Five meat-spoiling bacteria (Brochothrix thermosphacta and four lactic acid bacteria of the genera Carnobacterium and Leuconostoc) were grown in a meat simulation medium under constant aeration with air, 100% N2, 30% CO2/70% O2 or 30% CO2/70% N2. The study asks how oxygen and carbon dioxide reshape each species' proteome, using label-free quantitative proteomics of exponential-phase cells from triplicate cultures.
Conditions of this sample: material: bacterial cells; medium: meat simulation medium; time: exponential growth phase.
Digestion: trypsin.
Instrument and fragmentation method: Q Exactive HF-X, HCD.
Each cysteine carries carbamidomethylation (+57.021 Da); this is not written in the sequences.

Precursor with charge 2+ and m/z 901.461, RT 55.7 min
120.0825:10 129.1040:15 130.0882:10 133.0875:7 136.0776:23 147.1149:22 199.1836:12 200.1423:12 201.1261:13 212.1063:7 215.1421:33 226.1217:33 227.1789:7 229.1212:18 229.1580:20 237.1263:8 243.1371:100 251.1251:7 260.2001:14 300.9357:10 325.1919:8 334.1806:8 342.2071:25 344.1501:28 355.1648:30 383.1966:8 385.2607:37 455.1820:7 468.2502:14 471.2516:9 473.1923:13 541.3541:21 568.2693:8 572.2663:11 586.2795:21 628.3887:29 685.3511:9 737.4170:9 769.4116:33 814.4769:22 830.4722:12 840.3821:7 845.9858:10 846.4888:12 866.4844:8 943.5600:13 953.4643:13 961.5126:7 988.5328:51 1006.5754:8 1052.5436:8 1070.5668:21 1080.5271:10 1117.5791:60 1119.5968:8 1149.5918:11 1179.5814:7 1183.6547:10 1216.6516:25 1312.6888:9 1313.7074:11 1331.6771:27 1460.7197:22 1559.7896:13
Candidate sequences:
  IEVEDVESSWSGVRPL	99%
Elemental formula: C79H124N20O28
Bonds covered: 10 of 15
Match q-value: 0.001
Specificity: one end was not made by the enzyme
Marked peaks: 201.13 -> EV-CO internal, 215.14 -> a2+, 229.12 -> EV internal, 229.16 -> y2+, 243.14 -> b2+, 342.21 -> b3+, 344.15 -> VED internal, 385.26 -> y3+, 471.25 -> b4+, 473.19 -> EVED internal, 541.35 -> y5+, 568.27 -> b5-H2O+, 586.28 -> b5+, 628.39 -> y6+, 685.35 -> b6+, 988.53 -> y9+, 1117.58 -> y10+, 1216.65 -> y11+, 1331.68 -> y12+, 1460.72 -> y13+, 1559.79 -> y14+